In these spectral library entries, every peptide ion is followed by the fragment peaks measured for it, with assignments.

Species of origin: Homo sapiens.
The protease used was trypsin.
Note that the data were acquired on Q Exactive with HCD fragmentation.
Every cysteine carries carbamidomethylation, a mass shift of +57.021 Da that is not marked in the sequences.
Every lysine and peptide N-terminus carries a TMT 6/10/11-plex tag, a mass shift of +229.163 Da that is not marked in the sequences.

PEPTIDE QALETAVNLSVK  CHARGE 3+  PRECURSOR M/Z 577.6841
120.08=10.02
136.08=3.36
143.12=3.55
159.09=3.51
171.11=2.83
175.12=8.13
176.16=2.86
181.11=3.59
183.11=2.51
188.16=3.60
195.08=2.79
200.14=5.30
213.09=4.97
214.12=3.61
228.13=2.70
230.17=49.49 whole tag
237.17=7.05
247.18=2.79
248.18=100.00
260.20=3.03
273.21=27.03
287.19=3.43
287.23=4.06
288.24=3.24
289.21=3.14
292.19=3.90
301.24=9.05
313.24=3.05
315.26=4.30
320.23=3.93
343.25=5.28
349.24=2.44
358.23=8.62 b1
360.24=2.61
365.24=7.48
375.27=2.91
376.28=65.14 y1
377.24=5.21
377.72=12.62
386.72=5.24
388.24=10.55
392.25=2.55
399.24=2.44
413.24=6.80
429.27=18.90 b2
430.29=2.79
442.32=9.08
445.30=3.68
473.33=35.55
475.34=26.93 y2
491.30=9.10
507.31=4.47
511.34=2.97
529.35=4.19
531.33=3.65
535.31=15.61
542.35=21.14 b3
545.31=5.60
559.33=2.95
560.33=2.80
562.34=3.53
562.38=41.94 y3
568.84=7.84
586.41=3.22
606.34=15.75
618.86=2.58
619.36=18.07
632.86=2.87
633.36=35.99
643.40=2.55 a4
654.88=2.93
658.40=11.43
660.38=3.22
668.37=2.80
668.87=2.91
671.39=27.73 b4
675.46=7.35 y4
675.91=12.55
689.38=2.83
689.90=11.25
692.36=4.48
707.39=9.09
727.42=2.50
728.41=3.47
744.44=2.84 a5
745.43=3.05
754.43=18.40 b5-H2O
772.44=21.81 b5
789.50=10.73 y5
815.48=4.25 a6
820.48=2.65
825.47=9.33 b6-H2O
843.48=30.35 b6
889.50=5.18
942.55=6.63 b7
990.54=3.03
1018.54=4.64
1047.50=25.44
1056.59=5.69 b8
1146.57=2.81
Assignment confidence: very high

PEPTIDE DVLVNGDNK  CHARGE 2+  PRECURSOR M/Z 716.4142
120.08=3.84
133.22=2.89
136.08=5.89
139.56=4.11
142.34=2.98
173.15=4.90
174.89=3.12
175.12=19.60
182.67=3.83
188.16=8.47
191.60=3.56
213.68=3.99
229.33=3.82
230.17=100.00 whole tag
248.18=33.35
272.17=6.45
273.21=5.88
300.01=4.63
314.32=4.04
333.33=4.37
345.20=59.55 b1
376.28=34.72 y1
392.22=3.95
396.20=4.90
416.27=31.88 a2
423.06=4.69
442.46=4.51
444.26=39.42 b2
447.83=4.74
451.24=4.37
456.10=5.05
473.29=7.17 y2-NH3
473.33=5.67
490.32=40.11 y2
529.35=5.00 a3
557.35=58.86 b3
656.42=25.10 b4
683.91=23.71
707.90=6.20 parent-NH3^2
770.46=8.22 b5
776.01=6.23
776.41=33.55 y5
875.48=17.57 y6
925.48=5.82 b7-NH3
942.51=19.74 b7
988.56=7.32 y7
1057.57=5.12
1105.82=5.56
1231.57=6.29
1251.59=8.06
1274.69=32.39
1277.68=6.43
Assignment confidence: very high